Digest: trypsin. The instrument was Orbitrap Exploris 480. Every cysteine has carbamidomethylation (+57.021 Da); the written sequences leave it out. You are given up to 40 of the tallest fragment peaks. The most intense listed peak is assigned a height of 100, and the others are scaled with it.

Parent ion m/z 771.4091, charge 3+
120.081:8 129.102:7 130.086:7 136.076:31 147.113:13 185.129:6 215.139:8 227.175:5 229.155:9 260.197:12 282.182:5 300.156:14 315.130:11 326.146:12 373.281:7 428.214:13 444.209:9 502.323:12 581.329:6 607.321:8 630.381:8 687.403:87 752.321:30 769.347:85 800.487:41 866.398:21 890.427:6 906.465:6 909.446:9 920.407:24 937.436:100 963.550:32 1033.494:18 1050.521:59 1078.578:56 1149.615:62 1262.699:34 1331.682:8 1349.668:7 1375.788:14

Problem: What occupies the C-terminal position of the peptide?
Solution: K = lysine.

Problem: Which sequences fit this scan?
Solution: ITDNPGGNPAILADYLGQEILK, 99%

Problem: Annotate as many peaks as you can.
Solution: [(147.113, "y1 +K"), (260.197, "y2 +L"), (373.281, "y3 +I"), (502.323, "y4 +E"), (630.381, "y5 +Q"), (687.403, "y6 +G"), (800.487, "y7 +L"), (963.550, "y8 +Y"), (1078.578, "y9 +D"), (1149.615, "y10 +A"), (1262.699, "y11 +L"), (1375.788, "y12 +I"), (215.139, "b2 +IT"), (444.209, "b4 +DN"), (769.347, "b8"), (866.398, "b9 +P"), (937.436, "b10 +A"), (1050.521, "b11 +I"), (1349.668, "b14 +LAD"), (129.102, "y1-H2O"), (130.086, "y1-NH3"), (752.321, "b8-NH3"), (920.407, "b10-NH3"), (1033.494, "b11-NH3"), (909.446, "a10"), (185.129, "AI internal"), (227.175, "IL internal"), (282.182, "PAI internal"), (300.156, "LAD internal"), (315.130, "GQE internal"), (326.146, "NPGG internal"), (428.214, "LGQE internal"), (581.329, "PAILAD internal"), (136.076, "imm. Y")]

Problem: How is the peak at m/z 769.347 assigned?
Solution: That's b8 at m/z 769.347, in other words the first 8 residues (ITDNPGGN), charge 1+.

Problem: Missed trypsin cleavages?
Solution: No, none.